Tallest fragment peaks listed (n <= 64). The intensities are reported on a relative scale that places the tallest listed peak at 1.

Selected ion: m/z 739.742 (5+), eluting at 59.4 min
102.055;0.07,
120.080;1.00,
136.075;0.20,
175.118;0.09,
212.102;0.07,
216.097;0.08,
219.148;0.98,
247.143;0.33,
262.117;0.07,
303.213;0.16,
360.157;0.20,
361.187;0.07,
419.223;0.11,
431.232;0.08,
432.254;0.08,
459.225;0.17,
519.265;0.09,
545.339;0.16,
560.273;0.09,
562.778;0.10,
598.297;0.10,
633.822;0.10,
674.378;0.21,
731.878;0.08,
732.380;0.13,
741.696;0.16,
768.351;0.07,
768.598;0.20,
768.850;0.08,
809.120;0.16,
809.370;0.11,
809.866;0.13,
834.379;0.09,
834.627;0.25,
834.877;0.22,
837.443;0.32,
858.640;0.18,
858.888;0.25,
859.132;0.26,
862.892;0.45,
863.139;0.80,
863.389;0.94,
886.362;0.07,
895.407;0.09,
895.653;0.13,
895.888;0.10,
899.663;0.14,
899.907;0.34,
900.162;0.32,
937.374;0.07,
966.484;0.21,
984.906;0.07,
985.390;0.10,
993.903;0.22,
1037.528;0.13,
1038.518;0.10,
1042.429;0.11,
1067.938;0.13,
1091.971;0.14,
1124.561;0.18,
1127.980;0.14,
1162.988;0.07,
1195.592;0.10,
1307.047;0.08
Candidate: VFNTYSNEDYDRRNDEVDPVAASAEYELEKR (confidence 0.90)
Monoisotopic mass: 3693.6819 Da
Matched intensity: 40%
Backbone bonds with an ion: 14 of 30
Species: Homo sapiens
Observed mass: 3693.674 Da
Order taken from the database: V1-F2, T4-D18, P19-V20
Identified fragments:
120.080: immonium F
219.148: a2
247.143: b2
837.443: y6
966.484: y7
674.378: y5
136.075: immonium Y
1124.561: y9
303.213: y2
545.339: y4
732.380: y13++ iso1
1037.528: y8
419.223: y6++
562.778: y9++
633.822: y11++
1195.592: y10
598.297: y10++
175.118: y1
519.265: y8++
731.878: y13++
432.254: y3
102.055: immonium E
361.187: b3

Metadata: organism=Homo sapiens. Conditions of this sample: extract: whole proteome; method: triplex SILAC (light/medium/heavy), basic reversed-phase fractionation, Q Exactive; silac mix: light lenalidomide 1 uM, medium lenalidomide 10 uM, heavy DMSO; fraction: 18. Protein cleavage by trypsin. How were the ions fragmented? By HCD.